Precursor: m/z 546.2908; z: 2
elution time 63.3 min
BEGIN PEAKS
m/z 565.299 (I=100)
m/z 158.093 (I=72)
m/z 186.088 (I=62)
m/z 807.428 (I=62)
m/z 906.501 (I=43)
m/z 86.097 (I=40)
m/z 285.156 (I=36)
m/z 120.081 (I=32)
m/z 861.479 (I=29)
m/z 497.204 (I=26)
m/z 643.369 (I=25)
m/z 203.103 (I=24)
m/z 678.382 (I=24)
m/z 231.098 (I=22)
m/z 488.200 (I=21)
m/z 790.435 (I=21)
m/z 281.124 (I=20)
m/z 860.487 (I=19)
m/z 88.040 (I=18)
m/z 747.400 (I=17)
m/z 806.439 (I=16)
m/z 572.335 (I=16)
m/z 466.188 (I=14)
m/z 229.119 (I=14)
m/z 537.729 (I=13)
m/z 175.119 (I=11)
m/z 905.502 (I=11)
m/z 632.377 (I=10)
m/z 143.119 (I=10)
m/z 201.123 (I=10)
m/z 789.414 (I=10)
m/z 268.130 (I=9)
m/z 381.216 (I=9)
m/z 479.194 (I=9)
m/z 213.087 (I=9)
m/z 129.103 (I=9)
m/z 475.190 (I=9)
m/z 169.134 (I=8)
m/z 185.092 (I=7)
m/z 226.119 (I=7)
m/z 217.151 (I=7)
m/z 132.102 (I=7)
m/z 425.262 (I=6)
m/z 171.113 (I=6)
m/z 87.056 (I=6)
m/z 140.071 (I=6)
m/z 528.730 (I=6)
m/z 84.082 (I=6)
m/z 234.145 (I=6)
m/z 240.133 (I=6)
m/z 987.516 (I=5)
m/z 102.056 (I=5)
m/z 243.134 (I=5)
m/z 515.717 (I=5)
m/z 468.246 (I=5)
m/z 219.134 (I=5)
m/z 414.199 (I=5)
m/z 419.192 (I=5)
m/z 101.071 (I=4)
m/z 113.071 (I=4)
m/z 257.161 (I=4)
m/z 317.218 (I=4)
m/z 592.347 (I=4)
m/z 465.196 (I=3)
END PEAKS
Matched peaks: 84.082 K-NH3 immonium; 86.097 L/I immonium; 87.056 a1; 102.056 E immonium; 120.081 F immonium; 129.103 y1-H2O; 143.119 internal AV-CO; 158.093 a2; 171.113 internal AV; 185.092 internal PS; 186.088 b2; 201.123 internal VE-CO; 229.119 internal VE; 234.145 y2; 243.134 internal EI; 257.161 a3; 268.130 b3-NH3; 285.156 b3; 381.216 y3; 414.199 b4; 419.192 internal PSFS; 468.246 y4; 565.299 y5; 678.382 y6; 789.414 y7-H2O; 807.428 y7; 906.501 y8
Top hit: NAVEIPSFSK [0.99]
Modifications: none | Precursor error: +1.1 ppm | Explained intensity: 57% | Backbone bonds with an ion: 7 of 9 | Precursor neutral mass: 1090.567 Da

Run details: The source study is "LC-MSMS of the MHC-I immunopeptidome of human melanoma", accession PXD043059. organism=Homo sapiens. Recorded for this sample: extract: MHC class I immunoprecipitated peptides. The peptides went into the measurement without being digested by a protease. Recorded on orbitrap.